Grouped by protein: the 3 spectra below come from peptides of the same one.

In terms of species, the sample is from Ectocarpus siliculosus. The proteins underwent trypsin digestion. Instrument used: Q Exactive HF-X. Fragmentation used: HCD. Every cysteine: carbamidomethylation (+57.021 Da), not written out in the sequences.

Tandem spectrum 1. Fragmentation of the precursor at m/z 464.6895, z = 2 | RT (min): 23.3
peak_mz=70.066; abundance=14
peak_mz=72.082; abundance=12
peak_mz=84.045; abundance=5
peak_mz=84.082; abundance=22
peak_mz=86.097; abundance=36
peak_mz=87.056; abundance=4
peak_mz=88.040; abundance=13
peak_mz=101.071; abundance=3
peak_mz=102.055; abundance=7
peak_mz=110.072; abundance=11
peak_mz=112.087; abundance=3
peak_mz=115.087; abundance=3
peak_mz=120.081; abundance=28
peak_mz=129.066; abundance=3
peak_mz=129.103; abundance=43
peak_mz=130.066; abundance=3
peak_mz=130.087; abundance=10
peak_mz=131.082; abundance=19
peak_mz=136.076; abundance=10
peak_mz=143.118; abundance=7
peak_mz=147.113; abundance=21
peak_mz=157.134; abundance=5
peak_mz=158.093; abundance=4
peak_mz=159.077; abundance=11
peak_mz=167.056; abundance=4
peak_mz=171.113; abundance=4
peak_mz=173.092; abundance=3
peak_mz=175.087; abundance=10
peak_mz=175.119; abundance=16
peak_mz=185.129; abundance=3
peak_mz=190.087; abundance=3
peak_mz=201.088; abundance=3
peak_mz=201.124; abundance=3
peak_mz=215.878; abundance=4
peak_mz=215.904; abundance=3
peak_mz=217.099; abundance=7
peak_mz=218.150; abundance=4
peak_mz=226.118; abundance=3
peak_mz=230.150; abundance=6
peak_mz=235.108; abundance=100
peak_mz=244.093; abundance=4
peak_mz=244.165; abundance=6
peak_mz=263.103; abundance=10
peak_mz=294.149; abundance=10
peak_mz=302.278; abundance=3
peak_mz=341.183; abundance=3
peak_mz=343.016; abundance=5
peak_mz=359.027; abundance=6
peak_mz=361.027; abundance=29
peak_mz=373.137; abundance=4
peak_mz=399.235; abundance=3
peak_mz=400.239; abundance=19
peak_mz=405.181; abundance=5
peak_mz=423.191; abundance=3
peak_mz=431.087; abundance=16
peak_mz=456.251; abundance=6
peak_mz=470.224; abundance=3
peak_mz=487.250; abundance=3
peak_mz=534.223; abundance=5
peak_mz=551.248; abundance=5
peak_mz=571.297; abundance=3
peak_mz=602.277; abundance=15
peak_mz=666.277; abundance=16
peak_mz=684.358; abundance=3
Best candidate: DFDQEM(+15.99)K
Match probability: 0.99
Annotated peaks:
147.11: y1
294.15: y2
423.19: y3
551.25: y4
666.28: y5
263.10: b2
129.10: y1-H2O
130.09: y1-NH3
230.15: y2-CH4SO
405.18: y3-H2O
487.25: y4-CH4SO
534.22: y4-NH3
602.28: y5-CH4SO
88.04: a1
235.11: a2
373.14: int(DQE)
84.05: imm. E-H2O
84.08: imm. K-NH3
101.07: imm. Q
102.06: imm. E
120.08: imm. F

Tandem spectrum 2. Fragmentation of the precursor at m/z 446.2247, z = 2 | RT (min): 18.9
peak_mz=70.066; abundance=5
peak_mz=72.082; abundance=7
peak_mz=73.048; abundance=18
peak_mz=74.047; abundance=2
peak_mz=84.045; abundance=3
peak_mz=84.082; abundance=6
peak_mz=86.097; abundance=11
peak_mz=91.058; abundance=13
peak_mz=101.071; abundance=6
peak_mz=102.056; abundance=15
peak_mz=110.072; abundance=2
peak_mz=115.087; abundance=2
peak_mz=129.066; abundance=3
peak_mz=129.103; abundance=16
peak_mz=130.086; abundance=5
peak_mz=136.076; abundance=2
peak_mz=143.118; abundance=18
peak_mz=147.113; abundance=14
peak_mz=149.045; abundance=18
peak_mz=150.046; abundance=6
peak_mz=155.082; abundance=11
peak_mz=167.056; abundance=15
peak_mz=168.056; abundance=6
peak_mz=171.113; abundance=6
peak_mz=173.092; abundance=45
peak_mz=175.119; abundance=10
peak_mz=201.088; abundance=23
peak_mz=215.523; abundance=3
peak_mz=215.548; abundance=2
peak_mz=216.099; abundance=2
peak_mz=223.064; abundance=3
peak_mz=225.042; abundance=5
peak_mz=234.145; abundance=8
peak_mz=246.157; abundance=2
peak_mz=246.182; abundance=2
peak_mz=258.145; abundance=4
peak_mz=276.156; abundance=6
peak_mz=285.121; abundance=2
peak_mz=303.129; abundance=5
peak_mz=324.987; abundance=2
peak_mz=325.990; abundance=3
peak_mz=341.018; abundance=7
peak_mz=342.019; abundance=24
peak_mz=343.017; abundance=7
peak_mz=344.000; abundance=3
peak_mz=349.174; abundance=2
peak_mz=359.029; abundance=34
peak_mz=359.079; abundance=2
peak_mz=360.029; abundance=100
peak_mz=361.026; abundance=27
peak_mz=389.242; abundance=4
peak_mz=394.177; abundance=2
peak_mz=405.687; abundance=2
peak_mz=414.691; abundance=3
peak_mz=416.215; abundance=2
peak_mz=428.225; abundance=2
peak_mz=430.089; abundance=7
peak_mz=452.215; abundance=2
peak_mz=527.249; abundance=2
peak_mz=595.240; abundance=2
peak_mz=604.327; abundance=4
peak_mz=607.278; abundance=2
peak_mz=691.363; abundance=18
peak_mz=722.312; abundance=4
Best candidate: AESSQLEK
Match probability: 0.98
Annotated peaks:
147.11: y1
276.16: y2
389.24: y3
604.33: y5
691.36: y6
201.09: b2
129.10: y1-H2O
130.09: y1-NH3
258.15: y2-H2O
173.09: a2
285.12: int(SSQ-H2O)
303.13: int(SSQ)
416.22: int(SSQL)
84.05: imm. E-H2O
84.08: imm. K-NH3
86.10: imm. L/I
101.07: imm. Q
102.06: imm. E

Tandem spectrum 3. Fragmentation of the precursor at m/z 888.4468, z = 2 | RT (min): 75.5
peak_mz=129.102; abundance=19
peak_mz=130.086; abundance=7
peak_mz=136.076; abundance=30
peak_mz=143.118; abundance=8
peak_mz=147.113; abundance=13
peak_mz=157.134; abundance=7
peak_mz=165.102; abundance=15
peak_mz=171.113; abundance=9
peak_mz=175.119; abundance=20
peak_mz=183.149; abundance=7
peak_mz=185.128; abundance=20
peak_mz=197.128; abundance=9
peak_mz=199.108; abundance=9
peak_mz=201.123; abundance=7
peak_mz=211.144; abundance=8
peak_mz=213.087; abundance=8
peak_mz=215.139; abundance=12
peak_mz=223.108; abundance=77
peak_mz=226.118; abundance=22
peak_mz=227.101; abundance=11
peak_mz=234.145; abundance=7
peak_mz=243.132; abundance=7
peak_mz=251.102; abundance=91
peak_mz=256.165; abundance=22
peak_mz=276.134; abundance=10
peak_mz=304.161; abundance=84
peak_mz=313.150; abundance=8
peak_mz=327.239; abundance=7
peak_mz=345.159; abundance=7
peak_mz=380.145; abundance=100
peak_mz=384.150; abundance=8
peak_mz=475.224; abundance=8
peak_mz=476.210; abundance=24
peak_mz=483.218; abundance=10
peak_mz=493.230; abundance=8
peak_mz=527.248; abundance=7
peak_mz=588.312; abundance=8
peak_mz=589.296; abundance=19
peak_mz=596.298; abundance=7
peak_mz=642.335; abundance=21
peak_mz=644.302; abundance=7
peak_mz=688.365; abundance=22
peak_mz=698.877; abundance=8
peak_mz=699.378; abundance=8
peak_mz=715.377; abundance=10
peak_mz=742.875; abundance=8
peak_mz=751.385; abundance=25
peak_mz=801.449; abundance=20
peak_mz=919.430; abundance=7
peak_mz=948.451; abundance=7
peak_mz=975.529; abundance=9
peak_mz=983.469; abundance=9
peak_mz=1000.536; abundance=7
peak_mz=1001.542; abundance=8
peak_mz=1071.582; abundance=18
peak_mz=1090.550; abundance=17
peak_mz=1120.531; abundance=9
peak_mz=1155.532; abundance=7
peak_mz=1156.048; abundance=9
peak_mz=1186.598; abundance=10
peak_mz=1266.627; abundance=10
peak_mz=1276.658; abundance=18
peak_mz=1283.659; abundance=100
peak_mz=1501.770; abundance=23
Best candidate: SYELPDGNVIVIGN(+0.98)ER
Match probability: 0.99
Annotated peaks:
175.12: y1
304.16: y2
476.21: y4
589.30: y5
688.37: y6
801.45: y7
1071.58: y10
1186.60: y11
1283.66: y12
642.34: y12^2
698.88: y13^2
251.10: b2
380.15: b3
493.23: b4
1266.63: y12-NH3
475.22: b4-H2O
223.11: a2
143.12: int(IG-CO)
171.11: int(IG)
183.15: int(LP-CO)
211.14: int(LP)
213.09: int(PD)
215.14: int(EL-CO)
243.13: int(EL)
384.15: int(PDGN)
483.22: int(PDGNV)
136.08: imm. Y
699.38: y13^2 iso1

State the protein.
Actin (ACT1, D7FQK6).

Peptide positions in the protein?
DFDQEMK (223-229), AESSQLEK (232-239), SYELPDGNVIVIGNER (240-255).

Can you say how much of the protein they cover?
31 out of 376 residues (8%).